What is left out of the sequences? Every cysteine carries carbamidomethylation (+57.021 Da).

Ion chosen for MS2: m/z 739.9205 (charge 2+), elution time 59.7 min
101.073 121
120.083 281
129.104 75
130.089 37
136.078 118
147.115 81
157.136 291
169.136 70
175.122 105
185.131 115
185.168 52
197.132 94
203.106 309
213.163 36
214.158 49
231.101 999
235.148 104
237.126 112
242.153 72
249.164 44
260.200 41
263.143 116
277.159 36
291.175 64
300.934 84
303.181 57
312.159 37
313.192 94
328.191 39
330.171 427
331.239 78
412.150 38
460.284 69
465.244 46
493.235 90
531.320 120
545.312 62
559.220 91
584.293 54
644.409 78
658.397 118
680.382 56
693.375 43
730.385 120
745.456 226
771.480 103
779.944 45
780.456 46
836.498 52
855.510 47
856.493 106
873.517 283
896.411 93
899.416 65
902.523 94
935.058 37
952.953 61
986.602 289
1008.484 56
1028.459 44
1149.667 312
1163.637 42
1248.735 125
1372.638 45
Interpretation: TEVYLQTIAEALK
Confidence: 0.99
Not ruled out: -
Modifications: none
Theoretical neutral mass: 1477.8028 Da
Bond coverage: 11 of 12
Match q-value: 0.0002
Protein: Replication restart protein PriA (priA, A0A1D2LDI7)
Residues: 300-312
Species: Brochothrix thermosphacta
Stretches of unproven order: T1-E2
Annotation:
ion	m/z
Q immonium	101.073
y1-H2O	129.104
y1-NH3	130.089
Y immonium	136.078
y1	147.115
a2	203.106
internal LQ-CO	214.158
b2	231.101
internal VY-CO	235.148
internal LQ	242.153
internal YL-CO	249.164
y2	260.200
internal VY	263.143
internal YL	277.159
b3-H2O	312.159
b3	330.171
y3	331.239
y4	460.284
a4	465.244
b4	493.235
y5	531.320
y6	644.409
y7	745.456
y8-H2O	855.510
y8-NH3	856.493
y8	873.517
y9	986.602
y10	1149.667
y11	1248.735
Probably mixed in: AIQLSNAFTDKEWEFFDR/3 at m/z 739.70, with y1 175.122, b2 185.131, b3 313.192, y4 584.293, y6 899.416, y7 1028.459, y10 1372.638

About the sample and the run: Recorded for this sample: material: bacterial cells; medium: meat simulation medium; time: exponential growth phase. Protease: trypsin. Acquired on Q Exactive HF-X with HCD.